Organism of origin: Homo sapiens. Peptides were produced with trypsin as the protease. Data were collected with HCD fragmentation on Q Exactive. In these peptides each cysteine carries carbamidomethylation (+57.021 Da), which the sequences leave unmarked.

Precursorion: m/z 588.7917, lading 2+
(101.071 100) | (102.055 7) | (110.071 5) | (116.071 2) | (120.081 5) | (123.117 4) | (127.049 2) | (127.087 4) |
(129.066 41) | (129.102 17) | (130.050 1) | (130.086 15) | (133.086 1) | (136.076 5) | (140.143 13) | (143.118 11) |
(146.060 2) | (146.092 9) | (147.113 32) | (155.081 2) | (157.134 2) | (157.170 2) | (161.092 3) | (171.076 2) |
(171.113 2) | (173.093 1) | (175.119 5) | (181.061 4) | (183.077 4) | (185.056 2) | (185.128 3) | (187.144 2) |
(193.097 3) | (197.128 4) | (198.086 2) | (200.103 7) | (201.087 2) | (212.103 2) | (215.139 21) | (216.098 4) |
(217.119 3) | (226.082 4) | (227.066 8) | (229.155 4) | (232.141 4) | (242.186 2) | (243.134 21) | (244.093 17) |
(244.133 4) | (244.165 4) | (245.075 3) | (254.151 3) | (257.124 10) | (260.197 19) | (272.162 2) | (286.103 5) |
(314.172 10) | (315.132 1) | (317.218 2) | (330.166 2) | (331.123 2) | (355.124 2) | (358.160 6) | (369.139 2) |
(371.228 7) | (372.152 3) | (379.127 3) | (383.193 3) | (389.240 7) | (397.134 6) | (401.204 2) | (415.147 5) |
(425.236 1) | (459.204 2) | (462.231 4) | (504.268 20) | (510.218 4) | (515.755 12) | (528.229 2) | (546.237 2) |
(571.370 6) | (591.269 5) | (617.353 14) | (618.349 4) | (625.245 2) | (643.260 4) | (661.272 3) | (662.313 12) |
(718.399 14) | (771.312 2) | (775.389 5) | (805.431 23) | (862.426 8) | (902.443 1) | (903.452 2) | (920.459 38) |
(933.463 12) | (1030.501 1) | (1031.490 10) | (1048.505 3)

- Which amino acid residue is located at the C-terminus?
  Lysine, i.e. K.

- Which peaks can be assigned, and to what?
  m/z 101.071: a2+
m/z 102.055: imm(E)
m/z 129.066: b2+
m/z 129.102: y1-H2O+
m/z 130.086: y1-NH3+
m/z 147.113: y1+
m/z 187.144: int(TL-CO)
m/z 197.128: int(TL-H2O)
m/z 200.103: int(AQ)
m/z 215.139: int(TL)
m/z 216.098: int(QD-CO)
m/z 227.066: int(DE-H2O)
m/z 242.186: y2-H2O+
m/z 243.134: int(EI)
m/z 244.093: int(QD)
m/z 245.075: int(DE)
m/z 257.124: b3+
m/z 260.197: y2+
m/z 315.132: int(AQD)
m/z 330.166: int(TLD)
m/z 331.123: int(QDS)
m/z 355.124: b4-NH3+
m/z 358.160: int(LDE)
m/z 371.228: y3-H2O+
m/z 372.152: b4+
m/z 389.240: y3+
m/z 504.268: y4+
m/z 515.755: y9-H2O++
m/z 617.353: y5+
m/z 718.399: y6+
m/z 771.312: b8-NH3+
m/z 805.431: y7+
m/z 902.443: y8-H2O+
m/z 920.459: y8+
m/z 1030.501: y9-H2O+
m/z 1031.490: y9-NH3+

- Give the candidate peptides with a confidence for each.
  #1 GAQDSTLDEIK - 99%

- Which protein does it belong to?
  Serpin A12 (SERPINA12, Q8IW75), residues 89 to 99.

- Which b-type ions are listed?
  b2, b3 and b4.